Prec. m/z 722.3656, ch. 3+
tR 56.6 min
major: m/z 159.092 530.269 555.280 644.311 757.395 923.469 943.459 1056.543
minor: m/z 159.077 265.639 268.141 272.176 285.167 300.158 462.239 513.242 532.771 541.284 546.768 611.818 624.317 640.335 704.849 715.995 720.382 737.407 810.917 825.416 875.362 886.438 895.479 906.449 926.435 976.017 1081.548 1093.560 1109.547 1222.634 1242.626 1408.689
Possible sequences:
* QRPGQGLE[Carbamidomethyl]WIGEINPSNGR (probable)
Modified residues: carbamidomethylation on E8
Chemical formula: C92H145N31O30
Precursor mass error: -1.1 ppm
Intensity explained: 89%
Cleavages seen: 10 of 18
Order not shown by the fragments: Q1-R2, P3-G6, P15-R19
Ion assignments:
* 159.092 = immonium W
* 265.639 = y5^2
* 268.141 = b2-NH3
* 285.167 = b2
* 300.158 = int(LE[Carbamidomethyl])
* 462.239 = b8^2
* 513.242 = y5-NH3
* 530.269 = y5
* 546.768 = b9-NH3^2
* 555.280 = b9^2
* 611.818 = b10^2
* 624.317 = b6
* 640.335 = b11^2
* 644.311 = y6
* 704.849 = b12^2
* 720.382 = b7-NH3
* 737.407 = b7
* 757.395 = y7
* 886.438 = y8
* 895.479 = a8
* 906.449 = b8-NH3
* 923.469 = b8
* 926.435 = y9-NH3
* 943.459 = y9
* 1056.543 = y10
* 1081.548 = a9
* 1109.547 = b9
* 1222.634 = b10
* 1242.626 = y11
* 1408.689 = b12

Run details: Organism: Mus musculus. Proteins were digested with trypsin. Spectra from Q Exactive HF, fragmentation method HCD.